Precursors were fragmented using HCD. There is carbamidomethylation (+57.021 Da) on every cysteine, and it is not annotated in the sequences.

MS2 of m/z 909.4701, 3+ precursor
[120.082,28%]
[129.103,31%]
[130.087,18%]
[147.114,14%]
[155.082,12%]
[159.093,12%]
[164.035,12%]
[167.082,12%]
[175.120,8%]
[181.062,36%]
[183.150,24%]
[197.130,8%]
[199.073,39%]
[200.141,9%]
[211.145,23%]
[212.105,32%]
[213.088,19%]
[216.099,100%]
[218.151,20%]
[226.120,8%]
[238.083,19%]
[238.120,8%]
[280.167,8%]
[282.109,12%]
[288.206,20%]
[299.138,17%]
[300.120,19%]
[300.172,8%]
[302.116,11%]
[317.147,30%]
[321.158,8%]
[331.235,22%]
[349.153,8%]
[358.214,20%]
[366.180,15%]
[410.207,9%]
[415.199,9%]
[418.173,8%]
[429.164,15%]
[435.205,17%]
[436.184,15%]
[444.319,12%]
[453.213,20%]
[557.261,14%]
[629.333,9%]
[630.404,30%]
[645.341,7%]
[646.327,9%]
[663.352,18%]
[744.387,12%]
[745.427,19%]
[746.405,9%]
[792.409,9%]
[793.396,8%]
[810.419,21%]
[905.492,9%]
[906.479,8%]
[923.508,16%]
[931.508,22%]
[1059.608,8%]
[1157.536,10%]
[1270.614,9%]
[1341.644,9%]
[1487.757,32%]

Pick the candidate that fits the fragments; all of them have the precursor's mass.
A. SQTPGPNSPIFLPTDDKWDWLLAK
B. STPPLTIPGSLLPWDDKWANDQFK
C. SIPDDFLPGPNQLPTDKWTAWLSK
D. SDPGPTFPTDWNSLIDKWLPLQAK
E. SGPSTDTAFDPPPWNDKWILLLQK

Candidate A: SQTPGPNSPIFLPTDDKWDWLLAK. Match counts for b and y ions: 13 for A, 1 for B, 1 for C, 3 for D and 1 for E.

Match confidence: 0.99
What each peak is:
ion	m/z
b2	216.10
b2-NH3	199.07
internal-PN	212.11
y12	1487.76
y1-H2O	129.10
y5	630.40
b3	317.15
imm F	120.08
internal-PI-CO	183.15
internal-PI	211.15
y3	331.24
y7	931.51
internal-PIF	358.21
b5-H2O	453.21
y2	218.15
b3-NH3	300.12
y6	745.43
y1-NH3	130.09
b3-H2O	299.14
internal-PTDD	429.16
internal-PGPN	366.18
y1	147.11
internal-PTDDK	557.26
internal-PG	155.08
y4	444.32
imm W	159.09
y12²⁺	744.39
internal-WD	302.12
internal-DWL	415.20
y13-NH3²⁺	792.41
y2-H2O	200.14
internal-WL	300.17
y8	1059.61
y10²⁺	645.34